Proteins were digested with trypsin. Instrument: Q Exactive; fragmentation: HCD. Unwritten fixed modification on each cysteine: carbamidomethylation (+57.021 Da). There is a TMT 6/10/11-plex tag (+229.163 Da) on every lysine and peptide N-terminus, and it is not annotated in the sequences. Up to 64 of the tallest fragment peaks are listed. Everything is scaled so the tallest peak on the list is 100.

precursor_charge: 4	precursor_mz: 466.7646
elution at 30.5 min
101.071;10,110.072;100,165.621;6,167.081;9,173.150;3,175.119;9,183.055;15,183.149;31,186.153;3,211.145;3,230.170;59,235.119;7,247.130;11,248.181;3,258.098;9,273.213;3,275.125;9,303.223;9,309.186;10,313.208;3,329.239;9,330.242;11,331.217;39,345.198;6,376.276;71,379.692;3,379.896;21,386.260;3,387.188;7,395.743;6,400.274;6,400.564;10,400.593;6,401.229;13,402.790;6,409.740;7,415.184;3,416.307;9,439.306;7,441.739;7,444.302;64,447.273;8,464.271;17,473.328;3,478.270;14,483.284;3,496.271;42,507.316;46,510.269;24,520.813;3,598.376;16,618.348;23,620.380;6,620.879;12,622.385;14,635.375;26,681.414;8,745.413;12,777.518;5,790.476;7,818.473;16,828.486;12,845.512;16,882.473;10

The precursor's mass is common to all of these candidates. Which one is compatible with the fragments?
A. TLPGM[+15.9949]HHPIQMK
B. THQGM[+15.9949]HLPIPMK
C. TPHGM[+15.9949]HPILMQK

Select A (TLPGM[+15.9949]HHPIQMK). Matching b and y ions: 11 for A, 3 for B and 3 for C.

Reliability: probable
Alternative assignments: TLP[+15.9949]GMHHPIQMK (outside chance)
Assigned peaks for the leading candidate: immonium Q 101.071, immonium H 110.072, int. LP-CO 183.149, int. LP 211.145, whole tag 230.170, int. HP 235.119, int. HH-CO 247.130, int. HH 275.125, a1 303.223, b1 331.217, y1 376.276, a2 416.307, b6 2+ 441.739, b2 444.302, y2 507.316, b7 2+ 510.269, b4 598.376, y3-NH3 618.348, y3 635.375, b5-CH4SO 681.414, b5 745.413, b6-CH4SO 818.473, y5-NH3 828.486, y5 845.512, b6 882.473